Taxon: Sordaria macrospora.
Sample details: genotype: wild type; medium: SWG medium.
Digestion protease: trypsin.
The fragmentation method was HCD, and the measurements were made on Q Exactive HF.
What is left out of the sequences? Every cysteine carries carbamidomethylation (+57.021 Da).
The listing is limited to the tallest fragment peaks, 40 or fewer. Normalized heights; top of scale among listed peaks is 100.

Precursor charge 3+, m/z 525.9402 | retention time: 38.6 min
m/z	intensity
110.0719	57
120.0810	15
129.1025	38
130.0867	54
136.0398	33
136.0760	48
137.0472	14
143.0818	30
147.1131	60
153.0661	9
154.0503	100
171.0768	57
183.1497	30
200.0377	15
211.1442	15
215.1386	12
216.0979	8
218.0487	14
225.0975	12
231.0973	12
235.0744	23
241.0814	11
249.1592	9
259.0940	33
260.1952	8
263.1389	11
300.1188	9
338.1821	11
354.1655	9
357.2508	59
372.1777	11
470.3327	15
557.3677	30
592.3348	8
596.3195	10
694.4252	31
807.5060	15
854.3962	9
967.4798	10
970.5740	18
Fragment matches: 147.1131 is y1 +K, 260.1952 is y2 +I, 357.2508 is y3 +P, 470.3327 is y4 +L, 557.3677 is y5 +S, 694.4252 is y6 +H, 807.5060 is y7 +L, 970.5740 is y8 +Y, 235.0744 is b2 +SM[Oxidation], 129.1025 is y1-H2O, 130.0867 is y1-NH3, 171.0768 is b2-CH4SO, 300.1188 is b3-CH4SO, 183.1497 is int. LP-CO, 211.1442 is int. LP, 225.0975 is int. HS, 231.0973 is int. EE-CO, 241.0814 is int. EE-H2O, 259.0940 is int. EE, 338.1821 is int. LHS, 354.1655 is int. EEI-H2O, 372.1777 is int. EEI, 110.0719 is imm. H, 136.0760 is imm. Y
Peptide: SM[Oxidation]EEIYLHSLPIK (very strong, 99%)
Mods: oxidation on M2
Molecular formula: C71H114N16O22S
Error: -1.7 ppm
Share of listed intensity explained: 68%
Species: Sordaria macrospora
Measured neutral mass: 1574.799 Da
Order not fixed by the main ion series: S1-M2, E3-I5